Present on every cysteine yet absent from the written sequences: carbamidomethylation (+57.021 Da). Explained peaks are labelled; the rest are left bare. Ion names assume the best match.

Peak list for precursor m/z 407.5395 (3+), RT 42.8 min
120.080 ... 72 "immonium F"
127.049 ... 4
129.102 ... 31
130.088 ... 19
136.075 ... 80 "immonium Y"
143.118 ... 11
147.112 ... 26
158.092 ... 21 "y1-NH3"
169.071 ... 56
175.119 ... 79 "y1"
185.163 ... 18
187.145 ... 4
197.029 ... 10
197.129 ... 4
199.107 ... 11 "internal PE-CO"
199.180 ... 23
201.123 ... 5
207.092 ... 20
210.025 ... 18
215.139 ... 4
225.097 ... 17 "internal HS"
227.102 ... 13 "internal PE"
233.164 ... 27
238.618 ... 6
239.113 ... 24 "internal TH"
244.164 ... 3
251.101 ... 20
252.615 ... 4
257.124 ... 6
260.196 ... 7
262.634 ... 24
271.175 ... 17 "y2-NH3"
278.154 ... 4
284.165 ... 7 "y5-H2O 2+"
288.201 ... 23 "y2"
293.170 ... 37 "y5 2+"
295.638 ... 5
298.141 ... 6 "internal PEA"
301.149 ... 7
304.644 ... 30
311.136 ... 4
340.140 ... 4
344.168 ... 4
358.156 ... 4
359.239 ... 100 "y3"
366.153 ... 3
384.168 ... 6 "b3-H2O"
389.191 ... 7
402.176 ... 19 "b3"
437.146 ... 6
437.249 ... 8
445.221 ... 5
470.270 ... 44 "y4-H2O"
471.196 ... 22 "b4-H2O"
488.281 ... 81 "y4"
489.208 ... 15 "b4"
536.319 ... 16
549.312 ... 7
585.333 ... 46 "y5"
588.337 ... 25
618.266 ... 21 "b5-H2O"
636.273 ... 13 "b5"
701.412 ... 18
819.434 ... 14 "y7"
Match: YTHSFPEALR (prob. 99%)
Modifications: none | Formula: C56H81N15O16 | Matched intensity: 61% | Organism: Mus musculus | Neutral mass: 1219.597 Da

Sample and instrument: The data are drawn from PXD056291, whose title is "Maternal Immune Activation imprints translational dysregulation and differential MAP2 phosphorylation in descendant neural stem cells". Taxon: Mus musculus. Sample conditions: material: neural stem cell line from fetal forebrain. Enzymatic digestion was performed using trypsin. The instrument in this experiment was Q Exactive.